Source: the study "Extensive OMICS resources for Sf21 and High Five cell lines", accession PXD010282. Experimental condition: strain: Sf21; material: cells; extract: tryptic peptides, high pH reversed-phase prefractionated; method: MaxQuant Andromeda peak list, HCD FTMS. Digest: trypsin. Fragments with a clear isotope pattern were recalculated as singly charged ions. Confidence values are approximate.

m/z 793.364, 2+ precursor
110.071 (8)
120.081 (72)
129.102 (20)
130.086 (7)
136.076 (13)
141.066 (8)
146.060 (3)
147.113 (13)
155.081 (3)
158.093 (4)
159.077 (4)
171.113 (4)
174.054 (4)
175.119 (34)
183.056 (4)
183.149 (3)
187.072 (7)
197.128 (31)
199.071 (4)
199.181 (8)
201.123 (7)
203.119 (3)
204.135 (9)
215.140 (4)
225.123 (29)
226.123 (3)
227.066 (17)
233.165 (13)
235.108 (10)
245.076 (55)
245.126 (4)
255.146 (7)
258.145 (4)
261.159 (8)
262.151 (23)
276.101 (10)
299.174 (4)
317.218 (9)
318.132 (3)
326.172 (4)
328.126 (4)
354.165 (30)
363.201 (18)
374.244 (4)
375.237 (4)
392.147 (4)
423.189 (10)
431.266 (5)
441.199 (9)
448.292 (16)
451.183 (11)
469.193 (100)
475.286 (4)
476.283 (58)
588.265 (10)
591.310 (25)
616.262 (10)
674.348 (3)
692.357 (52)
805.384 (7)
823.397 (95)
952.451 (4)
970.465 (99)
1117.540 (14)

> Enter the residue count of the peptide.
Length: 13 residues.

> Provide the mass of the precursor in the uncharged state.
The expression (m/z − 1.00728) × 2 evaluates to 1584.713 Da.

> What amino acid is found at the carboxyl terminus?
Arginine (R)

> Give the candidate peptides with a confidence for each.
[-17.0265]-QLEDFFMTDTISR 99%

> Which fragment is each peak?
120.081 → imm F
158.093 → y1-NH3
175.119 → y1
197.128 → a2
201.123 → int IS
215.140 → int TI
225.123 → b2
227.066 → int ED-H2O
245.076 → int ED
245.126 → y2-NH3
262.151 → y2
318.132 → int TDT
326.172 → a3
354.165 → b3
375.237 → y3
392.147 → int EDF
441.199 → a4
451.183 → b4-H2O
469.193 → b4
476.283 → y4
588.265 → a5
591.310 → y5
616.262 → b5
674.348 → y6-H2O
692.357 → y6
805.384 → y7-H2O
823.397 → y7
952.451 → y8-H2O
970.465 → y8
1117.540 → y9

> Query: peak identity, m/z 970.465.
m/z 970.465 is assigned as y8, that is, the last 8 residues (FMTDTISR), charge 1+.